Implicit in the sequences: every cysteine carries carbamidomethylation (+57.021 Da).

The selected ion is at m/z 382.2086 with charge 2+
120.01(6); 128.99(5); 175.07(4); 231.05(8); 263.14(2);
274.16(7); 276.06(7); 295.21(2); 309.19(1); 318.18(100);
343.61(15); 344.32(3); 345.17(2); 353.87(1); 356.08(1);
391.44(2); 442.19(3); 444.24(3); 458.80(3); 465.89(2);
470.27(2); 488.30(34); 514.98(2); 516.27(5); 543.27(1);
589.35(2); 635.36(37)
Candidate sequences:
- GAFS(fo)VVR (highly likely, 85%)
Modifications: formylation on S4 | Calculated mass: 762.4024 Da | Error: +0.3 ppm | Cleavages seen: 4 of 6 | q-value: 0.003 | Residues whose order the peaks leave open: G1-A2, S4-V5
Assignments: imm(F) = 120.01, b2 = 128.99, y1 = 175.07, y2 = 274.16, b3 = 276.06, y5 2+ = 318.18, y4 = 488.30, b6 = 589.35, y5 = 635.36

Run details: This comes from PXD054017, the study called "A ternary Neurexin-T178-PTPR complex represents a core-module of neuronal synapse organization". The study covers Mus musculus and Rattus norvegicus. The sample: material: brain membrane fraction; genotype: NRX3 knockout; treatment: affinity purification with anti-NRX3; method: Orbitrap Elite, CID top10. Enzymatic digestion was performed using trypsin. Fragmentation was carried out by CID. The fragment scans are low resolution (about ±0.5 m/z).